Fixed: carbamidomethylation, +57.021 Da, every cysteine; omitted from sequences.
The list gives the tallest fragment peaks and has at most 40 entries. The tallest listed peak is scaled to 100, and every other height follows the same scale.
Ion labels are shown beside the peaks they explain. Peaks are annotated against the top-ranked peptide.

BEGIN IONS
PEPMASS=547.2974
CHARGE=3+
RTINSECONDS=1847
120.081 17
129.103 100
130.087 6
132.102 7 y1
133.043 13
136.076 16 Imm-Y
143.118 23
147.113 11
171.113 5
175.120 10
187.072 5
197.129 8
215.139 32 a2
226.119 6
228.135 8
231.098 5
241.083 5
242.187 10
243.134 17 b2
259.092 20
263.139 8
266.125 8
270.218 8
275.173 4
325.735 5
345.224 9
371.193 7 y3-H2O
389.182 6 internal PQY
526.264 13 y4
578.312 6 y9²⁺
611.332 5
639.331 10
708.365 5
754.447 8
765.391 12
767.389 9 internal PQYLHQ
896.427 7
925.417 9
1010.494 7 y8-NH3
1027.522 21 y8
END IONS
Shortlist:
1. IEELKPQYLHQEL - 90%
Modifications: none
Chemical formula: C75H118N18O23
Monoisotopic mass: 1638.8617 Da
Mass error: +5.3 ppm
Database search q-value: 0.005
Precursor neutral mass: 1638.870 Da
Residues the ladder does not order: I1-E2, E3-L4, P6-L9, H10-E12
Likely interfering peptide: GLCGTFDGLR [z=2] - b2 171.11, y1 175.12, y3 345.22, y6 708.37, y7 765.39, y8 925.42

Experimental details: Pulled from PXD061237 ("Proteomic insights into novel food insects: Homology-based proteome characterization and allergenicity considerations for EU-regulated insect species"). Proteins were proteolysed with trypsin. Instrument: Q Exactive HF.